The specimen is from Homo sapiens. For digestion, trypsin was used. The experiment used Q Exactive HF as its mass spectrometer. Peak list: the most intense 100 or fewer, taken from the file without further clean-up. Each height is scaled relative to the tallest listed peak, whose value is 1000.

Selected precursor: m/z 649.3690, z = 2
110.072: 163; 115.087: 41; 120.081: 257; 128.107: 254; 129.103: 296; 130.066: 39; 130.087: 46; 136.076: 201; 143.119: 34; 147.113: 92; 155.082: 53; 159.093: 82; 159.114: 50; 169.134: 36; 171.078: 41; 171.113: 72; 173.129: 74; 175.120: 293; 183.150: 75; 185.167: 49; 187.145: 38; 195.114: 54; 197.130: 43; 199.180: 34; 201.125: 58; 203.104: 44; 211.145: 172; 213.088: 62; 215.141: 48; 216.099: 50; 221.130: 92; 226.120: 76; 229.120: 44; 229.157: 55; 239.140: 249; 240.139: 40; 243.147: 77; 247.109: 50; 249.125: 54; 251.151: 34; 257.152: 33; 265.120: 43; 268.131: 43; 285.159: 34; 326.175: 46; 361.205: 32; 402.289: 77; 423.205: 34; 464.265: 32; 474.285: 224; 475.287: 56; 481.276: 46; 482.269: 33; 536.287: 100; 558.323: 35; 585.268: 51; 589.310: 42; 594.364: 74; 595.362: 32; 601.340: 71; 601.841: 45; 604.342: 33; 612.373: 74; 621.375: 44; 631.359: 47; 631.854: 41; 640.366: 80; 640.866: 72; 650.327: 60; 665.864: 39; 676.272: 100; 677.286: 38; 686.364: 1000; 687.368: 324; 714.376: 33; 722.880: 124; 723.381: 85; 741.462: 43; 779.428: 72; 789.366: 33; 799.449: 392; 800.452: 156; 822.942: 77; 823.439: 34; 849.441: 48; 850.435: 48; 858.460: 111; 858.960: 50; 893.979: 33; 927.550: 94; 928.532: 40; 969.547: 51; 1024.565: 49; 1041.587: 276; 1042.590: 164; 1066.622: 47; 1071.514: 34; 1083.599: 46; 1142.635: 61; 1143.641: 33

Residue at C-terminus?
Arginine, R.

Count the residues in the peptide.
Residue count: 10.

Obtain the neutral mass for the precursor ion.
Applying (m/z − 1.00728) × 2 yields 1296.723 Da.

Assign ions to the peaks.
a1 at 128.107; W immonium at 159.093; y1 at 175.120; LP-CO internal at 183.150; DL-CO internal at 201.125; LP internal at 211.145; PD internal at 213.088; TN internal at 216.099; DL internal at 229.120; a2 at 229.157; b2-H2O at 239.140; NK internal at 243.147; b2 at 257.152; LPD internal at 326.175; y2 at 361.205; y3 at 474.285; y3 13C at 475.287; b4-H2O at 481.276; b4-NH3 at 482.269; y4 at 589.310; b5-H2O at 594.364; b5 at 612.373; precursor-H2O^2+ at 640.366; precursor-H2O^2+ 13C at 640.866; y5 at 686.364; y5 13C at 687.368; y6 at 799.449; y6 13C at 800.452; y7 at 927.550; y8-NH3 at 1024.565; y8 at 1041.587; y8 13C at 1042.590; y9 at 1142.635; y9 13C at 1143.641

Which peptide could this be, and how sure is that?
(+42.01)-LTNKLPDLWR (confidence 0.90)

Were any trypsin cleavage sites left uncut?
The enzyme failed to cut after K4, giving a count of 1.

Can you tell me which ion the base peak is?
What appears at m/z 686.364 is y5, namely the last 5 residues (PDLWR), charge 1+.